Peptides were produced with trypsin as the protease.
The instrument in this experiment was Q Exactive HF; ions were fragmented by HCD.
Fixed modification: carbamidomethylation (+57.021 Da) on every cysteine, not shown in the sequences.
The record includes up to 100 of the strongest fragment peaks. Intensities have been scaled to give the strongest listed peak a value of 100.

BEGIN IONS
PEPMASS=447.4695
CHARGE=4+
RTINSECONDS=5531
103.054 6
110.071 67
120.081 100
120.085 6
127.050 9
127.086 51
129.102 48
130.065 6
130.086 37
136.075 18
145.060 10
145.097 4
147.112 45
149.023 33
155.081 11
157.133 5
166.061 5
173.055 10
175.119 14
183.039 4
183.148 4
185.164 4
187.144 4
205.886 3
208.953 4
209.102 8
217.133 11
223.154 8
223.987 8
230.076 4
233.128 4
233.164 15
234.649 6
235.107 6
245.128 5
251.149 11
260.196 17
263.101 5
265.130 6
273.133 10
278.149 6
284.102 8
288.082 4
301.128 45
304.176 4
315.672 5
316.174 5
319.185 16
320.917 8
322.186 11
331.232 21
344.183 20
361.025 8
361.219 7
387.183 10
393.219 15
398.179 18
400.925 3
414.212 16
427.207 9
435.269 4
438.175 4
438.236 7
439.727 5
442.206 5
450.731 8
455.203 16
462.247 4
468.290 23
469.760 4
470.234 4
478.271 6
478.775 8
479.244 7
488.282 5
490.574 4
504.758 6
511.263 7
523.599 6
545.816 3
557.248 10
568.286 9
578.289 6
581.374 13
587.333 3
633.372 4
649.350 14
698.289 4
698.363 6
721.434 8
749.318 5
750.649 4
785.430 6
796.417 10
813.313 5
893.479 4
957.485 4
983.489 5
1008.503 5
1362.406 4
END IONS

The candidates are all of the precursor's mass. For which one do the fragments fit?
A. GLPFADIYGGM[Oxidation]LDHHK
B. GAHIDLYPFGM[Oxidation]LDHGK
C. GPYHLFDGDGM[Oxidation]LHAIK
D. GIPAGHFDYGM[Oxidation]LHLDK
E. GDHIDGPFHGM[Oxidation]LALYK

Option C: GPYHLFDGDGM[Oxidation]LHAIK. b and y ion matches: 3 for A, 2 for B, 15 for C, 1 for D and 2 for E.

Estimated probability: 99%
Fragment ions: 120.081 is imm(F) | 110.071 is imm(H) | 127.086 is a(2) | 129.102 is y(1)-H2O | 301.128 is int YH | 147.112 is y(1) | 130.086 is y(1)-NH3 | 468.290 is y(4) | 331.232 is y(3) | 398.179 is int PYH | 136.075 is imm(Y) | 260.196 is y(2) | 455.203 is b(4) | 414.212 is int YHL | 393.219 is y(7)++ | 581.374 is y(5) | 155.081 is b(2) | 251.149 is int HL | 322.186 is int LHA | 273.133 is int YH-CO | 173.055 is int DG | 145.060 is int DG-CO | 568.286 is b(5) | 427.207 is a(4) | 223.154 is int HL-CO | 721.434 is y(7)-CH4SO | 209.102 is int HA | 450.731 is y(8)++ | 361.219 is y(7)-CH4SO++ | 511.263 is int PYHL | 479.244 is y(9)++ | 785.430 is y(7) | 235.107 is int FD-CO | 234.649 is y(4)++ | 263.101 is int FD | 1008.503 is y(10)-CH4SO | 490.574 is y(13)+++ | 893.479 is y(9)-CH4SO | 435.269 is int LHAI | 288.082 is int DGD | 470.234 is y(9)-H2O++ | 957.485 is y(9) | 230.076 is int GDG